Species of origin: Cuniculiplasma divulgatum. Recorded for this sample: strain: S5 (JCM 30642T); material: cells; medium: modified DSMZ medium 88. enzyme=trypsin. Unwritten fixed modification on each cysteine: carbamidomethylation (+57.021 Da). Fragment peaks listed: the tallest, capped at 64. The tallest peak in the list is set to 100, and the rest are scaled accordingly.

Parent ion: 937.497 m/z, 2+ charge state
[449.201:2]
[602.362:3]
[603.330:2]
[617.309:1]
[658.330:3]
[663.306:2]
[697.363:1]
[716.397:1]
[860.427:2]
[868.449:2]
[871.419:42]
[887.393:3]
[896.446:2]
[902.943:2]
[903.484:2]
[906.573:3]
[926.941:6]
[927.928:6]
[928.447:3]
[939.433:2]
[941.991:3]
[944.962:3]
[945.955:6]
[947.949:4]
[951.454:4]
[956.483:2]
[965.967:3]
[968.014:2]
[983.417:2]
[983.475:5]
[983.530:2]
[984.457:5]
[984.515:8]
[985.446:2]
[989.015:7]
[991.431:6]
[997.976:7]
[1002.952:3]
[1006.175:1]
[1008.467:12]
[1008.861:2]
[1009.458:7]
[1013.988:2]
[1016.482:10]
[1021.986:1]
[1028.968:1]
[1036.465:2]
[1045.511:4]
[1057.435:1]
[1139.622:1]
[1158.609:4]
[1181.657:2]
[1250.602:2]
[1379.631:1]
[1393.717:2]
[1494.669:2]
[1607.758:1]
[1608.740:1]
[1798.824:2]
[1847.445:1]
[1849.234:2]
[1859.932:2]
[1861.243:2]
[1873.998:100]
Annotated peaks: 602.362 y6 | 716.397 b6 | 860.427 y8 | 1045.511 y10 | 1158.609 y11 | 1873.998 precursor
Proposed peptide: ILFDQVIGQEEAGEVVK, highly likely
Formula: C84H136N20O28; Bond coverage: 4 of 16; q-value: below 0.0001; Order taken from the database: I1-V6, G8-Q9, A12-K17